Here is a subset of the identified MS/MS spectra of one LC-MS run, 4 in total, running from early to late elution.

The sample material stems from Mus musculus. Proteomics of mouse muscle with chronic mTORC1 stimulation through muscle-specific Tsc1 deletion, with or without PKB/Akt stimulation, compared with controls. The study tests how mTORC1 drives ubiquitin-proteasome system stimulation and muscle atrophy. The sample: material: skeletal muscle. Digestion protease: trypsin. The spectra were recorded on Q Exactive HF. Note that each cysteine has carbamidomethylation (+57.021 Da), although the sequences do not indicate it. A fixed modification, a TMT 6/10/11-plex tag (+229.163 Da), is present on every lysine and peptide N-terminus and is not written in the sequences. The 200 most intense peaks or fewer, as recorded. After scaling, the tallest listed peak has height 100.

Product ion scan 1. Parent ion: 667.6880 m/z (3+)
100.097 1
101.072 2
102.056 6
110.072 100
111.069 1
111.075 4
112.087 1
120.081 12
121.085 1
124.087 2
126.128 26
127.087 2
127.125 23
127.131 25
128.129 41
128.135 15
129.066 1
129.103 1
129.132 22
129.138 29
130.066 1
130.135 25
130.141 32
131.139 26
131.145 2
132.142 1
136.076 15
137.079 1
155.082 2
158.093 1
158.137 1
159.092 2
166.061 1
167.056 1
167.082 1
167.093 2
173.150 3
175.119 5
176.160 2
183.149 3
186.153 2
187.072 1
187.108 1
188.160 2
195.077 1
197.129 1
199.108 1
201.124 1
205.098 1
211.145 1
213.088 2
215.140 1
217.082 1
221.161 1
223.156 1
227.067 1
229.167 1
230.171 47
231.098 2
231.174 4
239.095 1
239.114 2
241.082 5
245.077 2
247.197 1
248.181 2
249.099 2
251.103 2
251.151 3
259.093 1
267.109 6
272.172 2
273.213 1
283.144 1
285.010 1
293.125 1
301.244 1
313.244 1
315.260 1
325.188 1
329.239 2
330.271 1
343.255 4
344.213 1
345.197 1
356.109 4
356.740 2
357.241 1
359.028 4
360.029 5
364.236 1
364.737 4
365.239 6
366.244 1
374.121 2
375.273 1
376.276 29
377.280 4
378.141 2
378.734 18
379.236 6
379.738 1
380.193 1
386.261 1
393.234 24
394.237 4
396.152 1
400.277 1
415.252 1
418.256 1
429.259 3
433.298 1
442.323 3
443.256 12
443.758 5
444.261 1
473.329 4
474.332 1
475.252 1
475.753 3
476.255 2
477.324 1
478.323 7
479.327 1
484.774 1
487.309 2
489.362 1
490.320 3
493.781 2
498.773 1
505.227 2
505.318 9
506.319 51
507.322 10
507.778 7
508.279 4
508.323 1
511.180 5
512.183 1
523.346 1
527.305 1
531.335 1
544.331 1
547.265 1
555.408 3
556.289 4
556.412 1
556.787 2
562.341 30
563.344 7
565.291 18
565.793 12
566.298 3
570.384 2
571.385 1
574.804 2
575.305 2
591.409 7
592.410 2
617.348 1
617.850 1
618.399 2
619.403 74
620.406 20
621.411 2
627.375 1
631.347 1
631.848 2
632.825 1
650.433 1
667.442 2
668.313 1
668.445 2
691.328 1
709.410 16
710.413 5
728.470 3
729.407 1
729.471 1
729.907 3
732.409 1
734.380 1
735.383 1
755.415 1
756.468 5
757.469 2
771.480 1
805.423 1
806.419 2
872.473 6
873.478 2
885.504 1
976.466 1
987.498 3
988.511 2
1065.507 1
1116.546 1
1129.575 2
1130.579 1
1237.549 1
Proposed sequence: YLLHEEDYFGEK, almost certain
Modified residues: only the fixed ones
Elemental formula: C88[13C]8H139N17[15N]2O27
From protein: Dihydroxyacetone phosphate acyltransferase (Gnpat, P98192)
Position in protein: 585-596
Species: Mus musculus
Order taken from the database: none
Fragment matches:
ion	m/z
y(1) +K	376.276
y(2) +E	505.318
y(3) +G	562.341
y(4) +F	709.410
y(5) +Y	872.473
y(6) +D	987.498
y(7) +E	1116.546
b(1) +Y	393.234
b(2) +L	506.319
b(3) +L	619.403
b(4) +H	756.468
b(4)²⁺	378.734
b(5) +E	885.504
b(5)²⁺	443.256
b(6)²⁺ +E	507.778
b(7) +D	1129.575
b(7)²⁺	565.291
y(2)-H2O	487.309
y(3)-H2O	544.331
b(6)-H2O²⁺	498.773
b(7)-H2O²⁺	556.289
a(1)	365.239
a(2)	478.323
a(3)	591.409
a(4)	728.470
internal GE	187.072
internal FG	205.098
internal ED-CO	217.082
internal LH-CO	223.156
internal ED-H2O	227.067
internal EE-CO	231.098
internal HE-CO	239.114
internal EE-H2O	241.082
internal ED	245.077
internal HE-H2O	249.099
internal LH	251.151
internal EE	259.093
internal HE	267.109
internal EED-H2O	356.109
internal LLH	364.236
internal EED	374.121
internal HEE-H2O	378.141
internal LHE	380.193
internal HEE	396.152
internal HEED	511.180
E immonium	102.056
H immonium	110.072
F immonium	120.081
Y immonium	136.076
tag ion	230.171
tag reporter	126.128
tag reporter	127.125
tag reporter	127.131
tag reporter	128.129
tag reporter	128.135
tag reporter	129.132
tag reporter	129.138
tag reporter	130.135
tag reporter	130.141
tag reporter	131.139
tag reporter	131.145
H immonium+i	111.075
F immonium+i	121.085
tag reporter+i	132.142
Y immonium+i	137.079
tag ion+i	231.174
a(1)+i	366.244
y(1)+i	377.280
b(4)²⁺+i	379.236
b(4)²⁺+2i	379.738
b(1)+i	394.237
b(5)²⁺+i	443.758
b(5)²⁺+2i	444.261
a(2)+i	479.327
b(2)+i	507.322
b(6)²⁺+i	508.279
b(2)+2i	508.323
internal HEED+i	512.183
b(7)-H2O²⁺+i	556.787
y(3)+i	563.344
b(7)²⁺+i	565.793
b(7)²⁺+2i	566.298
a(3)+i	592.410
b(3)+i	620.406
b(3)+2i	621.411
y(4)+i	710.413
a(4)+i	729.471
b(4)+i	757.469
y(5)+i	873.478
b(7)+i	1130.579

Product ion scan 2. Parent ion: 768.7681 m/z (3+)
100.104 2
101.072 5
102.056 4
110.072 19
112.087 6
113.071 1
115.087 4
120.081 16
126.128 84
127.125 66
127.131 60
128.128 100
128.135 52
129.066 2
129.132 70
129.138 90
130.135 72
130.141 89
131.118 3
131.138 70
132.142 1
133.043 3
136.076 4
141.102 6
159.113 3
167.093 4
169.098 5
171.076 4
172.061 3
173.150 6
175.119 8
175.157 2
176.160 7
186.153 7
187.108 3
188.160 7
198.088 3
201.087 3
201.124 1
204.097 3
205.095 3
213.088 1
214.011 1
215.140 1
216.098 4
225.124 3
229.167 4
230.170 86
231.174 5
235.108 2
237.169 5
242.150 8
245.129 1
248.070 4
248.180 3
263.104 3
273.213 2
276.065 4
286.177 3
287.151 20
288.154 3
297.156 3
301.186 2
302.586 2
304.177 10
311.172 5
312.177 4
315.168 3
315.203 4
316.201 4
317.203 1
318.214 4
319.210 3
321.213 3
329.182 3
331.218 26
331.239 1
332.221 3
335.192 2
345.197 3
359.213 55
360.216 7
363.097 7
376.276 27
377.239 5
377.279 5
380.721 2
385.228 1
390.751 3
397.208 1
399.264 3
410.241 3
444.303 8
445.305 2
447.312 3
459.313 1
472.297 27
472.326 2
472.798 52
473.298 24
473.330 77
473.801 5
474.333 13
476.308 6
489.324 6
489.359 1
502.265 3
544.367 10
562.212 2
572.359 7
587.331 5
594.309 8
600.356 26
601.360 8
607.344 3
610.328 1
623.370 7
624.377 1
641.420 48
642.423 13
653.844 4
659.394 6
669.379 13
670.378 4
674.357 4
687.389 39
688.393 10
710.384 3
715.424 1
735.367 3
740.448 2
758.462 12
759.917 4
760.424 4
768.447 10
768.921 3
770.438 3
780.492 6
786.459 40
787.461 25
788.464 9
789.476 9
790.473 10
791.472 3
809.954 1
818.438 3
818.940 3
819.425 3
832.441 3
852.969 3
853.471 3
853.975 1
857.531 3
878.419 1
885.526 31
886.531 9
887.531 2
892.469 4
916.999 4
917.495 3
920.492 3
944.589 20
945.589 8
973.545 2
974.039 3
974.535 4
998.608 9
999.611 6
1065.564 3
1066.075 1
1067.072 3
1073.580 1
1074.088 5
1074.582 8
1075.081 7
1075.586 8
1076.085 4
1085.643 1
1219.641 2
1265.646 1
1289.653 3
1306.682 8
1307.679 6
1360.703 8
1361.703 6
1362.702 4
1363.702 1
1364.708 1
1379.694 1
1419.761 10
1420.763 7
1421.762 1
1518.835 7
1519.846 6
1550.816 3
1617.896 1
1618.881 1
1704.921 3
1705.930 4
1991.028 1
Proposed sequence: ELQSVVLSCDFRPAPK, almost certain
Modified residues: only the fixed ones
Elemental formula: C97[13C]8H172N24[15N]2O29S
From protein: Obscurin (Obscn, A2AAJ9)
Position in protein: 2914-2929
Species: Mus musculus
Order taken from the database: C9-D10
Fragment matches:
ion	m/z
y(1) +K	376.276
y(2) +P	473.330
y(2)²⁺	237.169
y(3) +A	544.367
y(4) +P	641.420
y(4)²⁺	321.213
y(5)²⁺ +R	399.264
y(6) +F	944.589
y(6)²⁺	472.798
y(8) +CD	1219.641
y(8)²⁺	610.328
y(9) +S	1306.682
y(9)²⁺	653.844
y(10) +L	1419.761
y(10)²⁺	710.384
y(11) +V	1518.835
y(11)²⁺	759.917
y(12) +V	1617.896
y(13) +S	1704.921
y(13)²⁺	852.969
y(14)²⁺ +Q	916.999
y(15)²⁺ +L	973.545
b(1) +E	359.213
b(2) +L	472.297
b(3) +Q	600.356
b(4) +S	687.389
b(5) +V	786.459
b(6) +V	885.526
b(7) +L	998.608
b(8) +S	1085.643
b(10) +CD	1360.703
b(12)²⁺ +FR	832.441
y(5)-NH3	780.492
y(5)-NH3²⁺	390.751
y(9)-NH3	1289.653
b(4)-H2O	669.379
a(1)	331.218
a(2)	444.303
a(3)	572.359
a(4)	659.394
a(5)	758.462
a(6)	857.531
internal PA-CO	141.102
internal SV-CO	159.113
internal PA	169.098
internal SV	187.108
internal QS-H2O	198.088
internal LS	201.124
internal QS	216.098
internal DF-CO	235.108
internal LQ	242.150
internal SC	248.070
internal DF	263.104
internal CD	276.065
internal SVV	286.177
internal QSV-H2O	297.156
internal FR	304.177
internal LQS-H2O	311.172
internal QSV	315.168
internal LQS	329.182
internal SCD	363.097
Q immonium	101.072
E immonium	102.056
R-NH3 immonium	112.087
F immonium	120.081
C(cam) immonium	133.043
tag ion	230.170
tag reporter	126.128
tag reporter	127.125
tag reporter	127.131
tag reporter	128.128
tag reporter	128.135
tag reporter	129.132
tag reporter	129.138
tag reporter	130.135
tag reporter	130.141
tag reporter	131.138
tag reporter+i	132.142
tag ion+i	231.174
a(1)+i	332.221
b(1)+i	360.216
y(1)+i	377.279
a(2)+i	445.305
y(6)²⁺+i	473.298
y(6)²⁺+2i	473.801
y(2)+i	474.333
b(3)+i	601.360
y(4)+i	642.423
b(4)-H2O+i	670.378
b(4)+i	688.393
y(11)²⁺+i	760.424
b(5)+i	787.461
b(5)+2i	788.464
y(13)²⁺+i	853.471
y(13)²⁺+2i	853.975
b(6)+i	886.531
b(6)+2i	887.531
y(14)²⁺+i	917.495
y(6)+i	945.589
y(15)²⁺+i	974.039
y(15)²⁺+2i	974.535
b(7)+i	999.611
y(9)+i	1307.679
b(10)+i	1361.703
b(10)+2i	1362.702
b(10)+3i	1363.702
y(10)+i	1420.763
y(10)+2i	1421.762
y(11)+i	1519.846
y(13)+i	1705.930

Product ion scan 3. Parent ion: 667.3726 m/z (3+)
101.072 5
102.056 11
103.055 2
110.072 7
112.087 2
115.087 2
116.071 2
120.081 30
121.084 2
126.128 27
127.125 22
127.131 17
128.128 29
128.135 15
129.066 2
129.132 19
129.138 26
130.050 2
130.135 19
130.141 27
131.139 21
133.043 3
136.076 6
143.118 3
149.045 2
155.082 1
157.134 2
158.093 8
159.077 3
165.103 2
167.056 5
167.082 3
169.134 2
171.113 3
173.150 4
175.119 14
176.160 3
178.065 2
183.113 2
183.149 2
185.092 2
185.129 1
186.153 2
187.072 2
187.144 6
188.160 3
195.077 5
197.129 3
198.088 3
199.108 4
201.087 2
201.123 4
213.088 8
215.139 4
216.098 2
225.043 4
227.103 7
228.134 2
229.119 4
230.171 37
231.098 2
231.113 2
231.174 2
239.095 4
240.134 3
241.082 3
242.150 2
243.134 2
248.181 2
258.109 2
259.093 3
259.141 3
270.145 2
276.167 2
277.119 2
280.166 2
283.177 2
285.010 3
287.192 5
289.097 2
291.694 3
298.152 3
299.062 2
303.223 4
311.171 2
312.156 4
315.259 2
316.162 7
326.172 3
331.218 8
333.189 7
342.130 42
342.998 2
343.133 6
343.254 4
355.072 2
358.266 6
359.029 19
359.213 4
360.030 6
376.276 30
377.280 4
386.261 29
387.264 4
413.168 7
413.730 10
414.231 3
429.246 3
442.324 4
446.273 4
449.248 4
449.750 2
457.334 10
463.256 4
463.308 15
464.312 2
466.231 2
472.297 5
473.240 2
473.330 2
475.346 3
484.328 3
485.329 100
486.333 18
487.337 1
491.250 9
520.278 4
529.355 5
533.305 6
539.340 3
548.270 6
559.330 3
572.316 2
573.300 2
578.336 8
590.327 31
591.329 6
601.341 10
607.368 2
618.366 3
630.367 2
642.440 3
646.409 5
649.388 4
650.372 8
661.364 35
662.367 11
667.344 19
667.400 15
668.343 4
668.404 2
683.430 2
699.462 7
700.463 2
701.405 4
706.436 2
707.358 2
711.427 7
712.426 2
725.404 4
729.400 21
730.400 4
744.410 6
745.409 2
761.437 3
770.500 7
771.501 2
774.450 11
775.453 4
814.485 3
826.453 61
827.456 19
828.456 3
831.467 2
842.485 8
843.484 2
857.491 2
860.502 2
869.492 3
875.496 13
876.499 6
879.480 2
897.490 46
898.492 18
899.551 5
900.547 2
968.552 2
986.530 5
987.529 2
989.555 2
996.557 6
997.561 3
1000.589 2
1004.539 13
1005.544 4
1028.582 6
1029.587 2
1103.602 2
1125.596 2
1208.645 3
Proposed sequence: GVVPEDAVETLAGSLGTR, almost certain
Modified residues: only the fixed ones
Elemental formula: C83[13C]4H147N22[15N]O30
From protein: Calpastatin (Cast, P51125)
Position in protein: 505-522
Species: Mus musculus
Order taken from the database: P4-E5
Fragment matches:
ion	m/z
y(1) +R	175.119
y(2) +T	276.167
y(3) +G	333.189
y(4) +L	446.273
y(5) +S	533.305
y(6) +G	590.327
y(7) +A	661.364
y(8) +L	774.450
y(9) +T	875.496
y(10) +E	1004.539
y(11) +V	1103.602
b(1) +G	287.192
b(2) +V	386.261
b(3) +V	485.329
b(5) +PE	711.427
b(6) +D	826.453
b(7) +A	897.490
b(8) +V	996.557
b(9) +E	1125.596
y(1)-NH3	158.093
y(2)-NH3	259.141
y(3)-NH3	316.162
y(4)-NH3	429.246
y(6)-H2O	572.316
y(6)-NH3	573.300
y(9)-H2O	857.491
y(10)-H2O	986.530
b(7)-H2O	879.480
b(10)-H2O	1208.645
a(2)	358.266
a(3)	457.334
a(5)	683.430
a(7)	869.492
internal AG-CO	101.072
internal AG	129.066
internal AV-CO	143.118
internal LA-CO	157.134
internal GT	159.077
internal VP-CO	169.134
internal AV	171.113
internal SL-H2O	183.113
internal LA	185.129
internal DA	187.072
internal TL-CO	187.144
internal VP	197.129
internal AGS-H2O	198.088
internal PE-CO	199.108
internal SL	201.123
internal ET-H2O	213.088
internal TL	215.139
internal AGS	216.098
internal PE	227.103
internal VE	229.119
internal ET	231.098
internal LAG	242.150
internal VPE	326.172
internal PED	342.130
internal PEDA	413.168
E immonium	102.056
R-NH3 immonium	112.087
tag ion	230.171
tag reporter	126.128
tag reporter	127.125
tag reporter	127.131
tag reporter	128.128
tag reporter	128.135
tag reporter	129.132
tag reporter	129.138
tag reporter	130.135
tag reporter	130.141
tag reporter	131.139
tag ion+i	231.174
internal PED+i	343.133
b(2)+i	387.264
b(3)+i	486.333
b(3)+2i	487.337
y(6)+i	591.329
y(7)+i	662.367
b(5)+i	712.426
y(8)+i	775.453
b(6)+i	827.456
b(6)+2i	828.456
y(9)+i	876.499
b(7)+i	898.492
y(10)-H2O+i	987.529
b(8)+i	997.561
y(10)+i	1005.544

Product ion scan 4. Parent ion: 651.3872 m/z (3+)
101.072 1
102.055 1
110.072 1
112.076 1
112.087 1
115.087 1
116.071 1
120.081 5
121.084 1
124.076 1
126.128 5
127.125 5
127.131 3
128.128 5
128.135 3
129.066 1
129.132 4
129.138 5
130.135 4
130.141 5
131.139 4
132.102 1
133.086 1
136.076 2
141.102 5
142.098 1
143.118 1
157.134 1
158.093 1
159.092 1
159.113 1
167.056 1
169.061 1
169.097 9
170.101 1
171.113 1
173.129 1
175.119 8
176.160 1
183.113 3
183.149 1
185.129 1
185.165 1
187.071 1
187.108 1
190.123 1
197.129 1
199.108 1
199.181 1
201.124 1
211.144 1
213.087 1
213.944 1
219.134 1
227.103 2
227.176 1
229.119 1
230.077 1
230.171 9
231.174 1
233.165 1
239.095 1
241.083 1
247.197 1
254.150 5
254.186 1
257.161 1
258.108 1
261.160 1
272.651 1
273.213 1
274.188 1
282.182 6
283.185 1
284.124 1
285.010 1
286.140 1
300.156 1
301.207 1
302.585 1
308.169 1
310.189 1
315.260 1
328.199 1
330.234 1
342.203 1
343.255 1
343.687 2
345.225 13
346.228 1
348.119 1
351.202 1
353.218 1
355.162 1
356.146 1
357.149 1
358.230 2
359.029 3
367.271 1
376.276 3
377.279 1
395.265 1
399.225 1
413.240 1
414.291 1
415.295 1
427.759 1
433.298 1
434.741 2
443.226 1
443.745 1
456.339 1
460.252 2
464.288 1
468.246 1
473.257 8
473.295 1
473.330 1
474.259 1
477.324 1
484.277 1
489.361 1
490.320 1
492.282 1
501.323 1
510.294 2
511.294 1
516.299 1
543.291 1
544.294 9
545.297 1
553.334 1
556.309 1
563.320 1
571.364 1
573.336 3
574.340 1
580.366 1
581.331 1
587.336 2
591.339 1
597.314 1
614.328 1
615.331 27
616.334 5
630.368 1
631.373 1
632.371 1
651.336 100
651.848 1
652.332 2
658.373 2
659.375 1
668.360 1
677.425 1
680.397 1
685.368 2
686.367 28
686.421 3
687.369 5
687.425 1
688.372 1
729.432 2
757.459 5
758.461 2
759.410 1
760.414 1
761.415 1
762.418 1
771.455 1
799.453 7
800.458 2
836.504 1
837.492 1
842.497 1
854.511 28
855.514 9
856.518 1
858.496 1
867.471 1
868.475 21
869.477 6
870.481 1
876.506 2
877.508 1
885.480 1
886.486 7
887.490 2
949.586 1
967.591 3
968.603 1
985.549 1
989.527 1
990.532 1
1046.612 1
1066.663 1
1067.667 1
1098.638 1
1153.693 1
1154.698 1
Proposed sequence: QDAAALSVLPALLDAVR, almost certain
Modified residues: only the fixed ones
Elemental formula: C84[13C]4H151N22[15N]O26
From protein: Cardiotrophin-1 (Ctf1, Q60753)
Position in protein: 89-105
Species: Mus musculus
Order taken from the database: none
Fragment matches:
ion	m/z
y(1) +R	175.119
y(2) +V	274.188
y(3) +A	345.225
y(4) +D	460.252
y(5) +L	573.336
y(6) +L	686.421
y(7) +A	757.459
y(8) +P	854.511
y(8)²⁺	427.759
y(9) +L	967.591
y(10) +V	1066.663
y(11) +S	1153.693
b(1) +Q	358.230
b(2) +D	473.257
b(3) +A	544.294
b(4) +A	615.331
b(5) +A	686.367
b(6) +L	799.453
b(7) +S	886.486
b(8) +V	985.549
b(9) +L	1098.638
y(1)-NH3	158.093
y(2)-NH3	257.161
y(3)-NH3	328.199
y(4)-NH3	443.226
y(5)-NH3	556.309
y(8)-H2O	836.504
y(8)-NH3	837.492
y(9)-H2O	949.586
b(5)-H2O	668.360
b(7)-H2O	868.475
a(1)	330.234
a(3)	516.299
a(4)	587.336
a(5)	658.373
a(6)	771.455
internal PA-CO	141.102
internal AV-CO	143.118
internal AL-CO	157.134
internal SV-CO	159.113
internal PA	169.097
internal AV	171.113
internal LS-CO	173.129
internal LS-H2O	183.113
internal LP-CO	183.149
internal AL	185.129
internal DA	187.071
internal SV	187.108
internal LL-CO	199.181
internal LS	201.124
internal LP	211.144
internal LL	227.176
internal LD	229.119
internal DAA	258.108
internal LPA	282.182
internal DAV	286.140
internal LDA	300.156
internal LLD	342.203
internal LPAL	395.265
internal LDAV	399.225
internal ALLD	413.240
internal PALLD	510.294
internal PALLDA	581.331
Q immonium	101.072
R-NH3 immonium	112.087
tag ion	230.171
tag reporter	126.128
tag reporter	127.125
tag reporter	127.131
tag reporter	128.128
tag reporter	128.135
tag reporter	129.132
tag reporter	129.138
tag reporter	130.135
tag reporter	130.141
tag reporter	131.139
internal PA+i	170.101
tag ion+i	231.174
internal LPA+i	283.185
y(3)+i	346.228
b(2)+i	474.259
internal PALLD+i	511.294
b(3)+i	545.297
y(5)+i	574.340
b(4)+i	616.334
a(5)+i	659.375
b(5)+i	687.369
y(6)+i	687.425
b(5)+2i	688.372
y(7)+i	758.461
b(6)+i	800.458
y(8)+i	855.514
y(8)+2i	856.518
b(7)-H2O+i	869.477
b(7)-H2O+2i	870.481
b(7)+i	887.490
y(9)+i	968.603
y(10)+i	1067.667
y(11)+i	1154.698